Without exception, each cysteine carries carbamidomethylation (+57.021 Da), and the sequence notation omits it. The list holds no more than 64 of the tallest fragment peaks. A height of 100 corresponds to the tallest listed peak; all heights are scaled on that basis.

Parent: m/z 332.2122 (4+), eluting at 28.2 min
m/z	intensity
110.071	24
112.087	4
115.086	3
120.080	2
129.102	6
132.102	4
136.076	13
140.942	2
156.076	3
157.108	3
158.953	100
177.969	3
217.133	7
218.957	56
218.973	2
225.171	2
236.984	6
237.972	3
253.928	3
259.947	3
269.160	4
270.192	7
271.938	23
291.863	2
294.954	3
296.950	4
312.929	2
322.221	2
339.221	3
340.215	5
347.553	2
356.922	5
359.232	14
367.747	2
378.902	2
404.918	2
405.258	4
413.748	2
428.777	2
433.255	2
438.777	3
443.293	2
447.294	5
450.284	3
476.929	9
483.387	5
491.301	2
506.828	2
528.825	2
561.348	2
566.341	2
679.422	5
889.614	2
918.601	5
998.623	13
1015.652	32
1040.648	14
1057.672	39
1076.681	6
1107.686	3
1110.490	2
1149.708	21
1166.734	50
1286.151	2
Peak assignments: 132.102 y1+ +L | 269.160 y2+ +H | 447.294 y7++ | 528.825 y8++ +Y | 270.192 b2+ +RL | 433.255 b3+ +Y | 217.133 b3++ | 561.348 b4+ +K | 359.232 b5++ +R | 1057.672 b8+ +ALR | 438.777 y7-NH3++ | 1040.648 b8-NH3+ | 405.258 a3+ | 110.071 H immonium | 112.087 R-NH3 immonium | 136.076 Y immonium
Rank 1: RLYKRALRHL
How sure: 99%
PTMs: none
Error: -0.5 ppm
Source protein: NADH dehydrogenase [ubiquinone] 1 beta subcomplex subunit 9 (NDUFB9, Q9Y6M9)
Location: 18-27
Protein's organism: Homo sapiens

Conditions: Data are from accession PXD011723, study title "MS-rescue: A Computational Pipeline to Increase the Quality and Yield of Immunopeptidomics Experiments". The sample comes from Homo sapiens. Immunopeptidomics of the Jurkat T-cell leukemia line, in which HLA class I peptides were isolated after cell lysis with different detergents at concentrations above or below their critical micelle concentration. The data serve to test a computational pipeline that refines peptide-spectrum assignment using the HLA allele binding specificities of the cell line. The peptides under study were measured in the absence of a protease digestion step. MS used: Orbitrap Fusion Lumos.